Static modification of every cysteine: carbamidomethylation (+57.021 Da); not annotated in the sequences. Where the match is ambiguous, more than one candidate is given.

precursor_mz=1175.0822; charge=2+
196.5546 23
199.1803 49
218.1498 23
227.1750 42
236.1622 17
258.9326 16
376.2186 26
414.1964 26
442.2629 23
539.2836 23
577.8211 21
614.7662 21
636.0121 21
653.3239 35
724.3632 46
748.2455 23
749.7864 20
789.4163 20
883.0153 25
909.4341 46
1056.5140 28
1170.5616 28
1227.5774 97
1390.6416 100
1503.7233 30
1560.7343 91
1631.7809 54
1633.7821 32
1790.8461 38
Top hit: IIMTTSAAGIYGNFGQANYSAAK
Chance of being right: 99%
PTMs: none | Molecular formula: C104H161N27O33S | Calculated monoisotopic mass: 2348.1471 Da | Mass error: +1.2 ppm | Matched intensity: 71% | Protein: Peroxisomal multifunctional enzyme type 2 (HSD17B4, A0A671UV56) | Location: 144-166 | Organism: Sparus aurata | Residues whose order the peaks leave open: M3-A7, G15-Q16, S20-A21, A22-K23
Labelled peaks:
- a2+, 199.1803
- y2+, 218.1498
- b2+, 227.1750
- y4+, 376.2186
- y5+, 539.2836
- y6+, 653.3239
- y7+, 724.3632
- b8+, 789.4163
- y9+, 909.4341
- y10+, 1056.5140
- y11+, 1170.5616
- y12+, 1227.5774
- y13+, 1390.6416
- y14+, 1503.7233
- y15+, 1560.7343
- y16+, 1631.7809

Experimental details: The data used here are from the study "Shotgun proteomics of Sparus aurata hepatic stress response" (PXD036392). The sample was sourced from Sparus aurata. Sample details: material: liver; trial: overcrowding; time: 54 days. Digested with trypsin. Instrument for these spectra: Q Exactive.